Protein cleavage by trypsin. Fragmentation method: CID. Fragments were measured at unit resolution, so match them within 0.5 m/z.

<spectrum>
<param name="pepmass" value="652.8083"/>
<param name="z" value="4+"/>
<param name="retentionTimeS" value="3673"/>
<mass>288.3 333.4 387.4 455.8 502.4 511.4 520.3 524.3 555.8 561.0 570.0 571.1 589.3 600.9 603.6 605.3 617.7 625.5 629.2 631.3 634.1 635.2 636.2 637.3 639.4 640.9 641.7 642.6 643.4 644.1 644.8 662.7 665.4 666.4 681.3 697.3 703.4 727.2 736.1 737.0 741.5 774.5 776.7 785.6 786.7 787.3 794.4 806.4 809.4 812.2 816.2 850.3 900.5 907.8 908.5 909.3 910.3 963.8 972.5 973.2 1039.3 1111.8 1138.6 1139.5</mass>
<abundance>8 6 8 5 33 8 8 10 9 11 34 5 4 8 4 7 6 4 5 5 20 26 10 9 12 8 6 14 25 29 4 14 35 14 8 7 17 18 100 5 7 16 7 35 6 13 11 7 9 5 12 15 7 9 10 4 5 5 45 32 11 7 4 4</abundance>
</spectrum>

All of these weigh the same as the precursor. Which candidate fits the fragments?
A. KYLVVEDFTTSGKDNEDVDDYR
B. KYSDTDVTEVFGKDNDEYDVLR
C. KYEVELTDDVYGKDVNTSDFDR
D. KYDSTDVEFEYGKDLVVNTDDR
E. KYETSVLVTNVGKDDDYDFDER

B
Ion matches (b and y): 7 for A, 31 for B, 5 for C, 5 for D and 9 for E.

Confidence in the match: 0.99
Fragment annotation: 736.1: y12++ or b13++; 972.5: b17++; 785.6: y13++; 665.4: y5; 570.0: b10++ or y9++; 502.4: y4; 643.4: b11++; 774.5: b20+++; 850.3: b15++ or y14++; 662.7: y11++ or b12-H2O++; 666.4: y5 isotope; 1039.3: b9; 794.4: y6; 524.3: y13+++; 907.8: b16++; 809.4: b7; 600.9: y15+++; 387.4: y3; 288.3: y2; 520.3: b9++; 900.5: y15++; 1111.8: b19++; 333.4: y5++; 910.3: b8